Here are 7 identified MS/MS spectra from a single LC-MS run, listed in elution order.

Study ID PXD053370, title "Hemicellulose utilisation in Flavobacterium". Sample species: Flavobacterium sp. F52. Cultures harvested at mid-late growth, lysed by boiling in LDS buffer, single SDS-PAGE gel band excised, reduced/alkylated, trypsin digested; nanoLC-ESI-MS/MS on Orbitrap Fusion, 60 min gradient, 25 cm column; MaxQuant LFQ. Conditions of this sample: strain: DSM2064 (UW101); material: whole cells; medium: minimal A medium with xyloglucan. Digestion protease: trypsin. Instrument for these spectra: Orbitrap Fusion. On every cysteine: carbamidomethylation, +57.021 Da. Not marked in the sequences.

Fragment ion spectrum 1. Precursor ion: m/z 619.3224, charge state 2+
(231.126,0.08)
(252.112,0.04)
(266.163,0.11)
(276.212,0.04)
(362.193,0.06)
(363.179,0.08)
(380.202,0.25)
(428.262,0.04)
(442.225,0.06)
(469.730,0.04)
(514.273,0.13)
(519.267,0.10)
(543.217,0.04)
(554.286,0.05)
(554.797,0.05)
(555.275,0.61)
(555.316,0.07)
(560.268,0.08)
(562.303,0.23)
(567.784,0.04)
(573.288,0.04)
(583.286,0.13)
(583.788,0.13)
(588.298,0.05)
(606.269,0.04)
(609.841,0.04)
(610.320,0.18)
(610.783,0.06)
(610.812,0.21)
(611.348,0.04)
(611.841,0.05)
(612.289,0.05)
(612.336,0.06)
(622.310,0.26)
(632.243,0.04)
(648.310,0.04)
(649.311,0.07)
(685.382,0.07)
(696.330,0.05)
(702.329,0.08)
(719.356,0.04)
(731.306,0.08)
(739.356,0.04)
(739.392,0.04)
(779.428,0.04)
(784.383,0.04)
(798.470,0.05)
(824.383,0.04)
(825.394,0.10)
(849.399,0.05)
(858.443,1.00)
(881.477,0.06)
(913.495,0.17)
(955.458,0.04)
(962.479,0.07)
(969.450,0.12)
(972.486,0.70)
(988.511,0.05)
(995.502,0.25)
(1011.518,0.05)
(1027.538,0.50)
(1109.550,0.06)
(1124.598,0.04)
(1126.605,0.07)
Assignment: KHNPIEGTWR (confidence 99%)
Mass error: -4.9 ppm
Order not fixed by the main ion series: P4-I5, G7-R10
Annotation:
(231.126,0.08) "unassigned"
(252.112,0.04) "unassigned"
(266.163,0.11) "b2"
(276.212,0.04) "unassigned"
(362.193,0.06) "b3-H2O"
(363.179,0.08) "b3-NH3"
(380.202,0.25) "b3"
(428.262,0.04) "unassigned"
(442.225,0.06) "unassigned"
(469.730,0.04) "unassigned"
(514.273,0.13) "unassigned"
(519.267,0.10) "y4"
(543.217,0.04) "unassigned"
(554.286,0.05) "unassigned"
(554.797,0.05) "unassigned"
(555.275,0.61) "y9 2+"
(555.316,0.07) "unassigned"
(560.268,0.08) "unassigned"
(562.303,0.23) "unassigned"
(567.784,0.04) "unassigned"
(573.288,0.04) "unassigned"
(583.286,0.13) "unassigned"
(583.788,0.13) "unassigned"
(588.298,0.05) "unassigned"
(606.269,0.04) "unassigned"
(609.841,0.04) "unassigned"
(610.320,0.18) "p-H2O 2+"
(610.783,0.06) "unassigned"
(610.812,0.21) "p-NH3 2+"
(611.348,0.04) "unassigned"
(611.841,0.05) "unassigned"
(612.289,0.05) "unassigned"
(612.336,0.06) "unassigned"
(622.310,0.26) "unassigned"
(632.243,0.04) "unassigned"
(648.310,0.04) "y5"
(649.311,0.07) "unassigned"
(685.382,0.07) "unassigned"
(696.330,0.05) "unassigned"
(702.329,0.08) "unassigned"
(719.356,0.04) "unassigned"
(731.306,0.08) "unassigned"
(739.356,0.04) "unassigned"
(739.392,0.04) "unassigned"
(779.428,0.04) "unassigned"
(784.383,0.04) "unassigned"
(798.470,0.05) "unassigned"
(824.383,0.04) "unassigned"
(825.394,0.10) "unassigned"
(849.399,0.05) "unassigned"
(858.443,1.00) "y7"
(881.477,0.06) "unassigned"
(913.495,0.17) "unassigned"
(955.458,0.04) "y8-NH3"
(962.479,0.07) "unassigned"
(969.450,0.12) "unassigned"
(972.486,0.70) "y8"
(988.511,0.05) "unassigned"
(995.502,0.25) "unassigned"
(1011.518,0.05) "unassigned"
(1027.538,0.50) "unassigned"
(1109.550,0.06) "y9"
(1124.598,0.04) "unassigned"
(1126.605,0.07) "unassigned"

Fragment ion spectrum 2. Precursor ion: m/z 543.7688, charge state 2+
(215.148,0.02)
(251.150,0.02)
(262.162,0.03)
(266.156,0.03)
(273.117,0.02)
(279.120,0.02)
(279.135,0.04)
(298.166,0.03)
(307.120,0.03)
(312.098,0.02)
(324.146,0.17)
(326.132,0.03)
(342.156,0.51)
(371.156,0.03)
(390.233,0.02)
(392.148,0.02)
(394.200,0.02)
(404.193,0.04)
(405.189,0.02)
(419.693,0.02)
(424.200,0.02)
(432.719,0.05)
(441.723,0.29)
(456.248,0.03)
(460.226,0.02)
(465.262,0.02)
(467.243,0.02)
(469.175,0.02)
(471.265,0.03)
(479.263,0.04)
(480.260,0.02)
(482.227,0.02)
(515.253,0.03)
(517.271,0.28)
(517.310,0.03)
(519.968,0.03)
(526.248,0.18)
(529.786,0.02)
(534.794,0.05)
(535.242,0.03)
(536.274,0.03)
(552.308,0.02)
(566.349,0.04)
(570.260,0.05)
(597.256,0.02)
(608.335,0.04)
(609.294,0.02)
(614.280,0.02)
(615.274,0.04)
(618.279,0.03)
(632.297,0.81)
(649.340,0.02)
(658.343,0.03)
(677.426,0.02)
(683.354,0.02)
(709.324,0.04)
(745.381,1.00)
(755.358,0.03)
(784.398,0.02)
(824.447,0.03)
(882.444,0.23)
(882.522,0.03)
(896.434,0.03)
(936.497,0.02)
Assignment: GFHIDLNDR (confidence 99%)
Mass error: -2.2 ppm
Order not fixed by the main ion series: N7-R9
Annotation:
(215.148,0.02) "unassigned"
(251.150,0.02) "HI internal"
(262.162,0.03) "unassigned"
(266.156,0.03) "unassigned"
(273.117,0.02) "y2-NH3"
(279.120,0.02) "unassigned"
(279.135,0.04) "unassigned"
(298.166,0.03) "unassigned"
(307.120,0.03) "unassigned"
(312.098,0.02) "unassigned"
(324.146,0.17) "b3-H2O"
(326.132,0.03) "unassigned"
(342.156,0.51) "b3"
(371.156,0.03) "unassigned"
(390.233,0.02) "unassigned"
(392.148,0.02) "unassigned"
(394.200,0.02) "unassigned"
(404.193,0.04) "y3"
(405.189,0.02) "unassigned"
(419.693,0.02) "unassigned"
(424.200,0.02) "unassigned"
(432.719,0.05) "y7-H2O 2+"
(441.723,0.29) "y7 2+"
(456.248,0.03) "unassigned"
(460.226,0.02) "unassigned"
(465.262,0.02) "unassigned"
(467.243,0.02) "unassigned"
(469.175,0.02) "unassigned"
(471.265,0.03) "unassigned"
(479.263,0.04) "HIDL internal"
(480.260,0.02) "unassigned"
(482.227,0.02) "unassigned"
(515.253,0.03) "y8 2+"
(517.271,0.28) "y4"
(517.310,0.03) "unassigned"
(519.968,0.03) "unassigned"
(526.248,0.18) "unassigned"
(529.786,0.02) "unassigned"
(534.794,0.05) "unassigned"
(535.242,0.03) "unassigned"
(536.274,0.03) "unassigned"
(552.308,0.02) "unassigned"
(566.349,0.04) "unassigned"
(570.260,0.05) "b5"
(597.256,0.02) "unassigned"
(608.335,0.04) "unassigned"
(609.294,0.02) "unassigned"
(614.280,0.02) "y5-H2O"
(615.274,0.04) "y5-NH3"
(618.279,0.03) "unassigned"
(632.297,0.81) "y5"
(649.340,0.02) "unassigned"
(658.343,0.03) "unassigned"
(677.426,0.02) "unassigned"
(683.354,0.02) "b6"
(709.324,0.04) "unassigned"
(745.381,1.00) "y6"
(755.358,0.03) "unassigned"
(784.398,0.02) "unassigned"
(824.447,0.03) "unassigned"
(882.444,0.23) "y7"
(882.522,0.03) "unassigned"
(896.434,0.03) "unassigned"
(936.497,0.02) "unassigned"

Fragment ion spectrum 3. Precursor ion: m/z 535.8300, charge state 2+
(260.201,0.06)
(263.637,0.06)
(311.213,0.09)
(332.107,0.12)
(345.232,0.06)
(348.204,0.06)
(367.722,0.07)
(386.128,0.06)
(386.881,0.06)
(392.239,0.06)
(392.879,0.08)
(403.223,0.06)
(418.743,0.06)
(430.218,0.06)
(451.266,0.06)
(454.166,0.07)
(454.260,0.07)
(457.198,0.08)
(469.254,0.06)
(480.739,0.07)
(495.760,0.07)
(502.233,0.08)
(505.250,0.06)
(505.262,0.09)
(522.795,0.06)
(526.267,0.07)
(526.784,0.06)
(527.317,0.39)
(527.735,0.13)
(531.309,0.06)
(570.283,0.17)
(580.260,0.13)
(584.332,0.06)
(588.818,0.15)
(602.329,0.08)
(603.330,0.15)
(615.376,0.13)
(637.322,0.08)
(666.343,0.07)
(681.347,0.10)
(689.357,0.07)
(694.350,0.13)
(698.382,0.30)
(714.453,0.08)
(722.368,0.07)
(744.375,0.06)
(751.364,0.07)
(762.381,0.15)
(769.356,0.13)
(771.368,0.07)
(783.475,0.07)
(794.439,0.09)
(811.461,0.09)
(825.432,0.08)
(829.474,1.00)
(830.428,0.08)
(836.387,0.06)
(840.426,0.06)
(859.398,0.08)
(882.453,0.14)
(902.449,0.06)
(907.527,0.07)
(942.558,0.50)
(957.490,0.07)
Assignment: KIDVQNLIK (confidence 99%)
Mass error: -3.8 ppm
Order not fixed by the main ion series: I8-K9
Annotation:
(260.201,0.06) "y2"
(263.637,0.06) "unassigned"
(311.213,0.09) "unassigned"
(332.107,0.12) "unassigned"
(345.232,0.06) "unassigned"
(348.204,0.06) "unassigned"
(367.722,0.07) "unassigned"
(386.128,0.06) "unassigned"
(386.881,0.06) "unassigned"
(392.239,0.06) "unassigned"
(392.879,0.08) "unassigned"
(403.223,0.06) "unassigned"
(418.743,0.06) "unassigned"
(430.218,0.06) "unassigned"
(451.266,0.06) "unassigned"
(454.166,0.07) "unassigned"
(454.260,0.07) "b8-NH3 2+"
(457.198,0.08) "unassigned"
(469.254,0.06) "unassigned"
(480.739,0.07) "unassigned"
(495.760,0.07) "unassigned"
(502.233,0.08) "unassigned"
(505.250,0.06) "unassigned"
(505.262,0.09) "unassigned"
(522.795,0.06) "unassigned"
(526.267,0.07) "unassigned"
(526.784,0.06) "unassigned"
(527.317,0.39) "p-NH3 2+"
(527.735,0.13) "unassigned"
(531.309,0.06) "unassigned"
(570.283,0.17) "unassigned"
(580.260,0.13) "unassigned"
(584.332,0.06) "b5"
(588.818,0.15) "unassigned"
(602.329,0.08) "unassigned"
(603.330,0.15) "unassigned"
(615.376,0.13) "y5"
(637.322,0.08) "unassigned"
(666.343,0.07) "unassigned"
(681.347,0.10) "b6-NH3"
(689.357,0.07) "unassigned"
(694.350,0.13) "unassigned"
(698.382,0.30) "b6"
(714.453,0.08) "y6"
(722.368,0.07) "unassigned"
(744.375,0.06) "unassigned"
(751.364,0.07) "unassigned"
(762.381,0.15) "unassigned"
(769.356,0.13) "unassigned"
(771.368,0.07) "unassigned"
(783.475,0.07) "a7"
(794.439,0.09) "b7-NH3"
(811.461,0.09) "b7"
(825.432,0.08) "unassigned"
(829.474,1.00) "y7"
(830.428,0.08) "unassigned"
(836.387,0.06) "unassigned"
(840.426,0.06) "unassigned"
(859.398,0.08) "unassigned"
(882.453,0.14) "unassigned"
(902.449,0.06) "unassigned"
(907.527,0.07) "b8-NH3"
(942.558,0.50) "y8"
(957.490,0.07) "unassigned"

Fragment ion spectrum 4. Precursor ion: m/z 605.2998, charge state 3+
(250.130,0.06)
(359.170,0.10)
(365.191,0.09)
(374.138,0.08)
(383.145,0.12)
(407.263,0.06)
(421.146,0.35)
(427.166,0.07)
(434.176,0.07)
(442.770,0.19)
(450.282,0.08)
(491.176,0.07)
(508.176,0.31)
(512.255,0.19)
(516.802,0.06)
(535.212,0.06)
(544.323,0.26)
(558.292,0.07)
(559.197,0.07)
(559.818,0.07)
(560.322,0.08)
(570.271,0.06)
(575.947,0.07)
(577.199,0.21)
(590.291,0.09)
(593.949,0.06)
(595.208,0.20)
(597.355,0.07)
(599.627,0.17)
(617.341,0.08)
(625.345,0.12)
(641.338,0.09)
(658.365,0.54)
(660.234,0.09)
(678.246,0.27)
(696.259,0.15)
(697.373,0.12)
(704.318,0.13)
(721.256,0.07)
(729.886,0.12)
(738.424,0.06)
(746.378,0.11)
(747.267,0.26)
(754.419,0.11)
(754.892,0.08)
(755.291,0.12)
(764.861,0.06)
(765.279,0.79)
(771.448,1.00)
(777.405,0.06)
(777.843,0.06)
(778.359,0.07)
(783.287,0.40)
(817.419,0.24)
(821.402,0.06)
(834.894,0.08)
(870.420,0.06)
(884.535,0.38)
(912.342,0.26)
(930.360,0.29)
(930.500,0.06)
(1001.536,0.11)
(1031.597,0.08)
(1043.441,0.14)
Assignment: QTVDSYMFAINHFLK (confidence 90%)
Mass error: -5.1 ppm
Order not fixed by the main ion series: Q1-A9, L14-K15
Annotation:
(250.130,0.06) "unassigned"
(359.170,0.10) "unassigned"
(365.191,0.09) "INH internal"
(374.138,0.08) "unassigned"
(383.145,0.12) "unassigned"
(407.263,0.06) "y3"
(421.146,0.35) "unassigned"
(427.166,0.07) "unassigned"
(434.176,0.07) "unassigned"
(442.770,0.19) "unassigned"
(450.282,0.08) "unassigned"
(491.176,0.07) "unassigned"
(508.176,0.31) "unassigned"
(512.255,0.19) "INHF internal"
(516.802,0.06) "unassigned"
(535.212,0.06) "unassigned"
(544.323,0.26) "y4"
(558.292,0.07) "unassigned"
(559.197,0.07) "unassigned"
(559.818,0.07) "unassigned"
(560.322,0.08) "unassigned"
(570.271,0.06) "unassigned"
(575.947,0.07) "unassigned"
(577.199,0.21) "unassigned"
(590.291,0.09) "unassigned"
(593.949,0.06) "unassigned"
(595.208,0.20) "unassigned"
(597.355,0.07) "unassigned"
(599.627,0.17) "p-NH3 3+"
(617.341,0.08) "unassigned"
(625.345,0.12) "unassigned"
(641.338,0.09) "y5-NH3"
(658.365,0.54) "y5"
(660.234,0.09) "unassigned"
(678.246,0.27) "unassigned"
(696.259,0.15) "unassigned"
(697.373,0.12) "unassigned"
(704.318,0.13) "b12 2+"
(721.256,0.07) "unassigned"
(729.886,0.12) "unassigned"
(738.424,0.06) "unassigned"
(746.378,0.11) "unassigned"
(747.267,0.26) "unassigned"
(754.419,0.11) "y6-NH3"
(754.892,0.08) "unassigned"
(755.291,0.12) "unassigned"
(764.861,0.06) "unassigned"
(765.279,0.79) "unassigned"
(771.448,1.00) "y6"
(777.405,0.06) "unassigned"
(777.843,0.06) "b13 2+"
(778.359,0.07) "unassigned"
(783.287,0.40) "unassigned"
(817.419,0.24) "unassigned"
(821.402,0.06) "unassigned"
(834.894,0.08) "y14-NH3 2+"
(870.420,0.06) "unassigned"
(884.535,0.38) "unassigned"
(912.342,0.26) "unassigned"
(930.360,0.29) "unassigned"
(930.500,0.06) "unassigned"
(1001.536,0.11) "unassigned"
(1031.597,0.08) "unassigned"
(1043.441,0.14) "b9"

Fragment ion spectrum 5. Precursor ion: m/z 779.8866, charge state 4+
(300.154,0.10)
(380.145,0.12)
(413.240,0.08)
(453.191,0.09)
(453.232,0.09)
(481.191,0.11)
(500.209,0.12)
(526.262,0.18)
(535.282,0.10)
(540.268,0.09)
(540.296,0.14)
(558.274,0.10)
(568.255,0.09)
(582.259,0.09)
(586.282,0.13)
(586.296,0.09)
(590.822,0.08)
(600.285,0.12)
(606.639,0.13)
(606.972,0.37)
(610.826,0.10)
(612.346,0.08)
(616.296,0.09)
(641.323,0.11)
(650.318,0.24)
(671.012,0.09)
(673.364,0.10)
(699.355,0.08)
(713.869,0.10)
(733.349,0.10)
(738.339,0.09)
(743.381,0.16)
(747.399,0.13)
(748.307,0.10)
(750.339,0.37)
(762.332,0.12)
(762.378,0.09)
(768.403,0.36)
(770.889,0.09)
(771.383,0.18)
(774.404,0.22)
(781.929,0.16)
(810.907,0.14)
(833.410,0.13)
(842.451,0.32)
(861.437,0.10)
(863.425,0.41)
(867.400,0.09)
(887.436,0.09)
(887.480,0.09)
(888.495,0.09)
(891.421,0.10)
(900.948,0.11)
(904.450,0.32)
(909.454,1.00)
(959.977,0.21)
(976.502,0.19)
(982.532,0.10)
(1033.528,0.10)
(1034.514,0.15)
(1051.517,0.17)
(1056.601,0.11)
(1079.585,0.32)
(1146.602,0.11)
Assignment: ALDNKYQAFFTPTEDGVYTIVMQHTVK (confidence 90%)
Mass error: -4.9 ppm
Order not fixed by the main ion series: A1-D3, N4-Q7, P12-I20, Q23-K27
Annotation:
(300.154,0.10) "b3"
(380.145,0.12) "unassigned"
(413.240,0.08) "unassigned"
(453.191,0.09) "unassigned"
(453.232,0.09) "unassigned"
(481.191,0.11) "unassigned"
(500.209,0.12) "unassigned"
(526.262,0.18) "b9 2+"
(535.282,0.10) "unassigned"
(540.268,0.09) "unassigned"
(540.296,0.14) "unassigned"
(558.274,0.10) "unassigned"
(568.255,0.09) "unassigned"
(582.259,0.09) "unassigned"
(586.282,0.13) "unassigned"
(586.296,0.09) "unassigned"
(590.822,0.08) "unassigned"
(600.285,0.12) "unassigned"
(606.639,0.13) "y16 3+"
(606.972,0.37) "unassigned"
(610.826,0.10) "unassigned"
(612.346,0.08) "y5"
(616.296,0.09) "unassigned"
(641.323,0.11) "unassigned"
(650.318,0.24) "b11 2+"
(671.012,0.09) "unassigned"
(673.364,0.10) "unassigned"
(699.355,0.08) "unassigned"
(713.869,0.10) "unassigned"
(733.349,0.10) "unassigned"
(738.339,0.09) "unassigned"
(743.381,0.16) "y6"
(747.399,0.13) "unassigned"
(748.307,0.10) "unassigned"
(750.339,0.37) "unassigned"
(762.332,0.12) "unassigned"
(762.378,0.09) "unassigned"
(768.403,0.36) "unassigned"
(770.889,0.09) "unassigned"
(771.383,0.18) "unassigned"
(774.404,0.22) "unassigned"
(781.929,0.16) "unassigned"
(810.907,0.14) "unassigned"
(833.410,0.13) "b7"
(842.451,0.32) "y7"
(861.437,0.10) "unassigned"
(863.425,0.41) "unassigned"
(867.400,0.09) "unassigned"
(887.436,0.09) "unassigned"
(887.480,0.09) "unassigned"
(888.495,0.09) "unassigned"
(891.421,0.10) "unassigned"
(900.948,0.11) "y16-NH3 2+"
(904.450,0.32) "b8"
(909.454,1.00) "y16 2+"
(959.977,0.21) "y17 2+"
(976.502,0.19) "unassigned"
(982.532,0.10) "unassigned"
(1033.528,0.10) "unassigned"
(1034.514,0.15) "unassigned"
(1051.517,0.17) "b9"
(1056.601,0.11) "unassigned"
(1079.585,0.32) "unassigned"
(1146.602,0.11) "unassigned"

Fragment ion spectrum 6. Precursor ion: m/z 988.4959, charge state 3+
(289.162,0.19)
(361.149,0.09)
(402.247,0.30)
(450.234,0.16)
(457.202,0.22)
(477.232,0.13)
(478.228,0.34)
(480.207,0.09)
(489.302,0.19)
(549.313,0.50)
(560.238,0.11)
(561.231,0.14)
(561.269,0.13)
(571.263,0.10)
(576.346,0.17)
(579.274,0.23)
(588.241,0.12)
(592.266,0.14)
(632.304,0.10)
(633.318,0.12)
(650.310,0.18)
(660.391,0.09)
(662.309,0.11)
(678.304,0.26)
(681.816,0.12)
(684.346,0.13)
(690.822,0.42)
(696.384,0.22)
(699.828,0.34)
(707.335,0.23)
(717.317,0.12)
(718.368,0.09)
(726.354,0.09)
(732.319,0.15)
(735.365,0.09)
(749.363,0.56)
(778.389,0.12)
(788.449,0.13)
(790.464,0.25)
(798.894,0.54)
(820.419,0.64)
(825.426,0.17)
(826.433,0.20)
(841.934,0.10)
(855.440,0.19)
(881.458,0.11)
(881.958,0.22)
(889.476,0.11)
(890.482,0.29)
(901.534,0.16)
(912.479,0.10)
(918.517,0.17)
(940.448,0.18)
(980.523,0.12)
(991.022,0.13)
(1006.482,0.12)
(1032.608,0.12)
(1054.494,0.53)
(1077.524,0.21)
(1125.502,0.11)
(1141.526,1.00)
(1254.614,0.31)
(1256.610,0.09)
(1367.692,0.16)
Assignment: YTNVTAGIGEAYTGVVLLSNDEFFLNR (confidence 99%)
Mass error: -1.8 ppm
Order not fixed by the main ion series: Y1-V4, G9-E10, Y12-V16, N26-R27
Annotation:
(289.162,0.19) "y2"
(361.149,0.09) "b3-H2O"
(402.247,0.30) "y3"
(450.234,0.16) "a4"
(457.202,0.22) "unassigned"
(477.232,0.13) "unassigned"
(478.228,0.34) "b4"
(480.207,0.09) "unassigned"
(489.302,0.19) "unassigned"
(549.313,0.50) "y4"
(560.238,0.11) "unassigned"
(561.231,0.14) "unassigned"
(561.269,0.13) "b5-H2O"
(571.263,0.10) "y9 2+"
(576.346,0.17) "unassigned"
(579.274,0.23) "b5"
(588.241,0.12) "unassigned"
(592.266,0.14) "unassigned"
(632.304,0.10) "b6-H2O"
(633.318,0.12) "unassigned"
(650.310,0.18) "b6"
(660.391,0.09) "unassigned"
(662.309,0.11) "unassigned"
(678.304,0.26) "unassigned"
(681.816,0.12) "unassigned"
(684.346,0.13) "y11 2+"
(690.822,0.42) "unassigned"
(696.384,0.22) "y5"
(699.828,0.34) "unassigned"
(707.335,0.23) "b7"
(717.317,0.12) "unassigned"
(718.368,0.09) "unassigned"
(726.354,0.09) "unassigned"
(732.319,0.15) "unassigned"
(735.365,0.09) "unassigned"
(749.363,0.56) "unassigned"
(778.389,0.12) "unassigned"
(788.449,0.13) "unassigned"
(790.464,0.25) "unassigned"
(798.894,0.54) "unassigned"
(820.419,0.64) "b8"
(825.426,0.17) "y6"
(826.433,0.20) "unassigned"
(841.934,0.10) "unassigned"
(855.440,0.19) "unassigned"
(881.458,0.11) "unassigned"
(881.958,0.22) "unassigned"
(889.476,0.11) "unassigned"
(890.482,0.29) "unassigned"
(901.534,0.16) "unassigned"
(912.479,0.10) "unassigned"
(918.517,0.17) "unassigned"
(940.448,0.18) "y7"
(980.523,0.12) "unassigned"
(991.022,0.13) "unassigned"
(1006.482,0.12) "b10"
(1032.608,0.12) "unassigned"
(1054.494,0.53) "y8"
(1077.524,0.21) "b11"
(1125.502,0.11) "unassigned"
(1141.526,1.00) "y9"
(1254.614,0.31) "y10"
(1256.610,0.09) "unassigned"
(1367.692,0.16) "y11"
Probable second peptide in the scan: NVNEMQDILQTLSTLQK [z=2] - 457.20 is b4; 489.30 is y4; 588.24 is b5; 790.46 is y7

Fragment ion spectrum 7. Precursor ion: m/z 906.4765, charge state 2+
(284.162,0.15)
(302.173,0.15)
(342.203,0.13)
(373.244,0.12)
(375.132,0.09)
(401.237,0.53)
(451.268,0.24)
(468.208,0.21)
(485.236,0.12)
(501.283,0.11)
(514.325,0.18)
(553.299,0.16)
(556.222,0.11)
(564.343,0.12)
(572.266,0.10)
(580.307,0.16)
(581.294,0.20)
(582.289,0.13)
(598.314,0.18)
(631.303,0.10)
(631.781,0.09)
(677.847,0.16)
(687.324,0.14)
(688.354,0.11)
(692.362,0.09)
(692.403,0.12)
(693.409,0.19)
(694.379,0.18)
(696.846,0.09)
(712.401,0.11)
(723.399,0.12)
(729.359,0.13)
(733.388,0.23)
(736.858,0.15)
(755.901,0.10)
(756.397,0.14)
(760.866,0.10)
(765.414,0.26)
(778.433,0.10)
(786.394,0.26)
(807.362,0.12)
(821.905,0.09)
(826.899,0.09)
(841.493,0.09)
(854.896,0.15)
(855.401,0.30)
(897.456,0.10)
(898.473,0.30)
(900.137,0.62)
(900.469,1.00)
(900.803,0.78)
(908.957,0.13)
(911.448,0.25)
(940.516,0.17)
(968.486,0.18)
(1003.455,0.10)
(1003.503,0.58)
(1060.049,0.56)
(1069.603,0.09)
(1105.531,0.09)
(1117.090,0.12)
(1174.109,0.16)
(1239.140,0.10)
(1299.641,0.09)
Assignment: TTVVIENDTFGAILYR (confidence 90%)
Mass error: -4.4 ppm
Order not fixed by the main ion series: T1-V3, E6-D8, T9-F10, G11-A12, L14-R16
Annotation:
(284.162,0.15) "b3-H2O"
(302.173,0.15) "b3"
(342.203,0.13) "unassigned"
(373.244,0.12) "a4"
(375.132,0.09) "unassigned"
(401.237,0.53) "b4"
(451.268,0.24) "y3"
(468.208,0.21) "unassigned"
(485.236,0.12) "unassigned"
(501.283,0.11) "unassigned"
(514.325,0.18) "b5"
(553.299,0.16) "unassigned"
(556.222,0.11) "unassigned"
(564.343,0.12) "y4"
(572.266,0.10) "unassigned"
(580.307,0.16) "unassigned"
(581.294,0.20) "unassigned"
(582.289,0.13) "unassigned"
(598.314,0.18) "unassigned"
(631.303,0.10) "unassigned"
(631.781,0.09) "unassigned"
(677.847,0.16) "unassigned"
(687.324,0.14) "unassigned"
(688.354,0.11) "unassigned"
(692.362,0.09) "unassigned"
(692.403,0.12) "y6"
(693.409,0.19) "unassigned"
(694.379,0.18) "unassigned"
(696.846,0.09) "unassigned"
(712.401,0.11) "unassigned"
(723.399,0.12) "unassigned"
(729.359,0.13) "unassigned"
(733.388,0.23) "unassigned"
(736.858,0.15) "unassigned"
(755.901,0.10) "y13 2+"
(756.397,0.14) "y13 2+ iso1"
(760.866,0.10) "unassigned"
(765.414,0.26) "unassigned"
(778.433,0.10) "unassigned"
(786.394,0.26) "unassigned"
(807.362,0.12) "unassigned"
(821.905,0.09) "unassigned"
(826.899,0.09) "unassigned"
(841.493,0.09) "unassigned"
(854.896,0.15) "unassigned"
(855.401,0.30) "b8-NH3"
(897.456,0.10) "unassigned"
(898.473,0.30) "unassigned"
(900.137,0.62) "unassigned"
(900.469,1.00) "unassigned"
(900.803,0.78) "unassigned"
(908.957,0.13) "unassigned"
(911.448,0.25) "unassigned"
(940.516,0.17) "y8"
(968.486,0.18) "unassigned"
(1003.455,0.10) "unassigned"
(1003.503,0.58) "unassigned"
(1060.049,0.56) "unassigned"
(1069.603,0.09) "unassigned"
(1105.531,0.09) "unassigned"
(1117.090,0.12) "unassigned"
(1174.109,0.16) "unassigned"
(1239.140,0.10) "unassigned"
(1299.641,0.09) "unassigned"